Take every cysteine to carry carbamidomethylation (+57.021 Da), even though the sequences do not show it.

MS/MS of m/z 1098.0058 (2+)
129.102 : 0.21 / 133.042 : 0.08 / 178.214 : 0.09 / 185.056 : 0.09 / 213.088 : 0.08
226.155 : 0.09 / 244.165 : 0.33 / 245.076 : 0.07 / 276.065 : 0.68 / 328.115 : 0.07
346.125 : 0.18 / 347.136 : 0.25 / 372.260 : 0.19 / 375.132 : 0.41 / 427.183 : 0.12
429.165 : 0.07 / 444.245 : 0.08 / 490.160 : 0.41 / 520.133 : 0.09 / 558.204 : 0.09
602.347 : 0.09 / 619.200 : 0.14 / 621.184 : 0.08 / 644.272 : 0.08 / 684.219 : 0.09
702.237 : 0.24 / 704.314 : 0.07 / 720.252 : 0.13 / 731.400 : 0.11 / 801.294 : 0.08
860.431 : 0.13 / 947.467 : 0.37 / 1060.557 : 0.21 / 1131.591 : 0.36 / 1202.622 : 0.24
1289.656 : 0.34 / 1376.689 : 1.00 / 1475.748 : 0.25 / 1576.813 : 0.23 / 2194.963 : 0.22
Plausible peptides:
1) CDVDETVSSAALSEETEKPK | 99%
Mods: only the fixed ones
Calculated mass: 2193.9947 Da
Precursor error: +1.1 ppm
Intensity explained: 84%
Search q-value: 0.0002
Precursor neutral mass: 2193.997 Da
Order not shown by the fragments: C1-D2, T16-E17, P19-K20
Matched peaks:
y1-H2O 129.10
a1 133.04
y2-H2O 226.16
y2 244.17
int DE 245.08
b2 276.07
int DET-H2O 328.12
int DET 346.13
a3 347.14
y3 372.26
b3 375.13
b4 490.16
y5 602.35
b5 619.20
b6-H2O 702.24
b6 720.25
y6 731.40
b7-H2O 801.29
y7 860.43
y8 947.47
y9 1060.56
y10 1131.59
y11 1202.62
y12 1289.66
y13 1376.69
y14 1475.75
y15 1576.81

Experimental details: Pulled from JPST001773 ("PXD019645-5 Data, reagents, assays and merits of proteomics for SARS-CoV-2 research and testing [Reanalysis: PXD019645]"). The sample was digested using trypsin. Spectrometer: Orbitrap Fusion Lumos.